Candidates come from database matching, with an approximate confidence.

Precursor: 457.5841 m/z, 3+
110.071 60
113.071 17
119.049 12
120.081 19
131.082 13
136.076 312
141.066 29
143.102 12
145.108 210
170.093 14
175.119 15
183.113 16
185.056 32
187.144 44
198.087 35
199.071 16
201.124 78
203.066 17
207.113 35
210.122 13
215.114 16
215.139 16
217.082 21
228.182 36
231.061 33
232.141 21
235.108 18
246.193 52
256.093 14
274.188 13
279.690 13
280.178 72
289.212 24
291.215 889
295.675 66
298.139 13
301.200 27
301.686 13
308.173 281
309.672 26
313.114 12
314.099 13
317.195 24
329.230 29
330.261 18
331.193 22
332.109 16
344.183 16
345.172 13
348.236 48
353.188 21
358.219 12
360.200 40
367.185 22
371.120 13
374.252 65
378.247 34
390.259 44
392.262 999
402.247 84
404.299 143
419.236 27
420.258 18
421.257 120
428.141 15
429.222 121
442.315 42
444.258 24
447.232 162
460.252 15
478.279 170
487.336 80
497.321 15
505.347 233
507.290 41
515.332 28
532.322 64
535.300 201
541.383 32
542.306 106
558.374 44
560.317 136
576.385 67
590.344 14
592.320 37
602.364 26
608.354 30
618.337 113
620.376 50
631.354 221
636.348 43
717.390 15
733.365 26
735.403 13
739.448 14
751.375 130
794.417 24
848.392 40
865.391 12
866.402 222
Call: [iTRAQ4plex]-YLGGTDDLTK[iTRAQ4plex]
Reliability: confident
Modifications: an iTRAQ 4-plex tag on the N-terminus and an iTRAQ 4-plex tag on K10; Formula: C55[13C]6H99N13[15N]2O20; Error: -2.0 ppm; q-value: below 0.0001; Species: Mus musculus; Measured neutral mass: 1369.730 Da; Residues the ladder does not order: none
Explained peaks:
mz,ion
136.076,immonium Y
145.108,intact tag
187.144,int LT-CO
199.071,int TD-H2O
203.066,int DD-CO
215.139,int LT
217.082,int TD
231.061,int DD
274.188,y(1)-NH3
280.178,a(1)
291.215,y(1)
301.686,y(4)-H2O^2+
308.173,b(1)
314.099,int TDD-H2O
332.109,int TDD
374.252,y(2)-H2O
392.262,y(2)
421.257,b(2)
478.279,b(3)
487.336,y(3)-H2O
505.347,y(3)
535.300,b(4)
602.364,y(4)-H2O
608.354,a(5)
618.337,b(5)-H2O
620.376,y(4)
636.348,b(5)
717.390,y(5)-H2O
733.365,b(6)-H2O
735.403,y(5)
751.375,b(6)
848.392,b(7)-H2O
866.402,b(7)

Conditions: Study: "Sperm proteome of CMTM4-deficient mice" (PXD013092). organism=Mus musculus. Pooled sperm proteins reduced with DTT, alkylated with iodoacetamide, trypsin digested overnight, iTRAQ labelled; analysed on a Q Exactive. Recorded for this sample: material: sperm; itraq mix: Cmtm4 knockout and wild type. The peptides come from proteins digested with trypsin. Which instrument? Q Exactive.